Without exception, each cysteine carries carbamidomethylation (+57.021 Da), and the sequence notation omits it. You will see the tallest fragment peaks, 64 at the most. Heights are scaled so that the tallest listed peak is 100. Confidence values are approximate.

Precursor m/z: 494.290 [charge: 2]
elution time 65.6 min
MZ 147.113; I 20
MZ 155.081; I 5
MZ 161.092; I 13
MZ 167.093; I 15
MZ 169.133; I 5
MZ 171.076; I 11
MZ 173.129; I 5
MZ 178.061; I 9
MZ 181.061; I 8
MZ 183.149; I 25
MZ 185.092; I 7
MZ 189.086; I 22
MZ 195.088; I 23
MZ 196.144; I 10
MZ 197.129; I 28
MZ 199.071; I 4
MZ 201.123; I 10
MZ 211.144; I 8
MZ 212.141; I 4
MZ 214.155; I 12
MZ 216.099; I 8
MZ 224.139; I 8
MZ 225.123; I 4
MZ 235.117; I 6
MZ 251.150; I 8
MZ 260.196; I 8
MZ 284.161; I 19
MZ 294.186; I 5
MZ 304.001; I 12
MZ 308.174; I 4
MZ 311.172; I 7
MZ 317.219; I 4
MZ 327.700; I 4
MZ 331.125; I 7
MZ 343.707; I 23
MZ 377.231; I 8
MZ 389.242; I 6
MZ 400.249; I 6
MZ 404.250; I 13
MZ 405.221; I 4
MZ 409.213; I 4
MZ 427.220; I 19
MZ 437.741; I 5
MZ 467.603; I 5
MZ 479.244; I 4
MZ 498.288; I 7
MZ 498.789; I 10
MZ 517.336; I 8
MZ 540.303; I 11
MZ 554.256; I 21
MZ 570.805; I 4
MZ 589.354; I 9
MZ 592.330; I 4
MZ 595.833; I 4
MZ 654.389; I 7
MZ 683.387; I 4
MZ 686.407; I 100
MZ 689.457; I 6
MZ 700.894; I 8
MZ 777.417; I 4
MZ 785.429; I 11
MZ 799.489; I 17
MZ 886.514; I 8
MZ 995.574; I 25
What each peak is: 147.113 y1 | 260.196 y2 | 389.242 y3 | 589.354 y5 | 686.407 y6 | 343.707 y6^2 | 799.489 y7 | 400.249 y7^2 | 886.514 y8 | 189.086 b2 | 171.076 b2-H2O | 284.161 b3-H2O | 161.092 a2 | 427.220 int. PSLE | 540.303 int. PSLEL
First choice: TSLPSLELK (99%)
Chemical formula: C44H78N10O15; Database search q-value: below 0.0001; From protein: ATP synthase subunit s, mitochondrial (DMAC2L, P22027); Position in protein: 188-196; Measured neutral mass: 986.565 Da; Order not shown by the fragments: S5-L6
Probable co-eluting peptide: QLSQDPIGHPIMHLSGIK [z=4] - 317.219 y3 | 404.250 y4 | 517.336 y5 | 654.389 y6 | 785.429 y7 | 995.574 y9

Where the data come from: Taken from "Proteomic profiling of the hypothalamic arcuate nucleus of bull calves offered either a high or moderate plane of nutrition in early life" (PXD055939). Sample origin: Bos taurus. Experimental condition: material: hypothalamic arcuate nucleus. The protease used was trypsin. Note that the data were acquired on Q Exactive HF with HCD fragmentation.